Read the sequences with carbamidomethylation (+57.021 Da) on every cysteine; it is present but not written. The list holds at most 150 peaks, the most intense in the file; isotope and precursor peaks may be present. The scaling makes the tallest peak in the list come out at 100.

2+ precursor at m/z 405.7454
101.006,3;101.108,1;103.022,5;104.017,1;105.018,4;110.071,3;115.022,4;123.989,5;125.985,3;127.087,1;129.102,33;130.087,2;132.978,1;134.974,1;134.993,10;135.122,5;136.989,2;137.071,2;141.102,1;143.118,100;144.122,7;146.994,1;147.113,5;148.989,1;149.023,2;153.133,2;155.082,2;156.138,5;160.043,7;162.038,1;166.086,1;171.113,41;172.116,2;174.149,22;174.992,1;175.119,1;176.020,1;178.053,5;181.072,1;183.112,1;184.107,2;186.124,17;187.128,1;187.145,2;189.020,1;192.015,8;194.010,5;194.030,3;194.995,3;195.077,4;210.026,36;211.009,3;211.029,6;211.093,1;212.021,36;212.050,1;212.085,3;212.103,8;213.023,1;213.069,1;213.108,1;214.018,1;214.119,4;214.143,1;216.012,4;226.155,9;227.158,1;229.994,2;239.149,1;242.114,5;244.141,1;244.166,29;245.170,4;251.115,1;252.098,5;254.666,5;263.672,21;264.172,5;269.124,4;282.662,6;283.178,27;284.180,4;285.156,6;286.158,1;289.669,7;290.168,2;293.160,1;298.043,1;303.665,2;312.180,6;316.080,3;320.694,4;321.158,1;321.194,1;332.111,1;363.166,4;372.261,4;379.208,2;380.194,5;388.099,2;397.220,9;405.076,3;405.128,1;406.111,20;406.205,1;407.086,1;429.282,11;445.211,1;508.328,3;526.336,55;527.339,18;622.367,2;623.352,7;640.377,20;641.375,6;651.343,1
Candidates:
1. AVNPGKPK 99%
PTMs: none
Monoisotopic mass: 809.4759 Da
Observed mass: 809.476 Da
Order not fixed by the main ion series: A1-V2
Annotated peaks: y1 147.113, y2 244.166, y3 372.261, y4 429.282, y5 526.336, y5^2+ 263.672, y6 640.377, y6^2+ 320.694, b2 171.113, b3 285.156, y1-H2O 129.102, y1-NH3 130.087, y2-H2O 226.155, y6-NH3 623.352, y6-NH3^2+ 312.180, a2 143.118, int(PG-CO) 127.087, int(PG) 155.082, int(NP-CO) 184.107, int(GK) 186.124, int(NP) 212.103, int(VN) 214.119, int(NPG) 269.124, int(PGK) 283.178, int(NPGK) 397.220, imm K 101.108, a2 isotope 144.122, b2 isotope 172.116, int(GK) isotope 187.128, int(NP) isotope 213.108, y2-H2O isotope 227.158, y2 isotope 245.170, y5^2+ isotope 264.172, int(PGK) isotope 284.180, b3 isotope 286.158, y6^2+ isotope 321.194, y5 isotope 527.339, y6 isotope 641.375

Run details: Taxonomy: Mus musculus. Experimental condition: material: embryonic stem cells; silac mix: Tet1 FLAG IP (light) vs empty vector IP (heavy). Protease: trypsin. MS2 spectra: HCD, acquired on LTQ Orbitrap Velos.